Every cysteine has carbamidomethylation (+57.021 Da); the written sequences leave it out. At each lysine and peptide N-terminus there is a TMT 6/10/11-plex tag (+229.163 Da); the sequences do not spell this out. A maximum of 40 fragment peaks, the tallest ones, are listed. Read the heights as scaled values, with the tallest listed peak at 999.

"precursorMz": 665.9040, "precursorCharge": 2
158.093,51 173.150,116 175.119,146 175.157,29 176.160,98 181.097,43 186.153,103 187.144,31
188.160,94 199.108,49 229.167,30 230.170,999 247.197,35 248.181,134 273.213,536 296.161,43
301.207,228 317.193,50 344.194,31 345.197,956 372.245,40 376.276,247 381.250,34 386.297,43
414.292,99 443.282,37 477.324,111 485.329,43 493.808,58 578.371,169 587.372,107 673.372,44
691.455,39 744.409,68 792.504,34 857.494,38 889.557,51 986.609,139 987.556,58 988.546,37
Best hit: DPPTITTK (99%)
Mods: only the fixed ones; Formula: C54[13C]8H105N11[15N]2O18; Monoisotopic mass: 1329.7910 Da; Precursor error: +1.9 ppm; Bond coverage: 7 of 7; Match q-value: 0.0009; Residues whose order the peaks leave open: none
Annotated peaks: 230.170 -> cleaved tag, 296.161 -> internal PPT, 345.197 -> b1, 376.276 -> y1, 477.324 -> y2, 493.808 -> y7²⁺, 578.371 -> y3, 691.455 -> y4, 792.504 -> y5, 889.557 -> y6, 986.609 -> y7

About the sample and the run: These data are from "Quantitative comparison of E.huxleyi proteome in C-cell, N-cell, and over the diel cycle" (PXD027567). Sample source (organism): Emiliania huxleyi. Enzyme used for proteolysis: trypsin. Instrument: Q Exactive HF (fragmentation by HCD).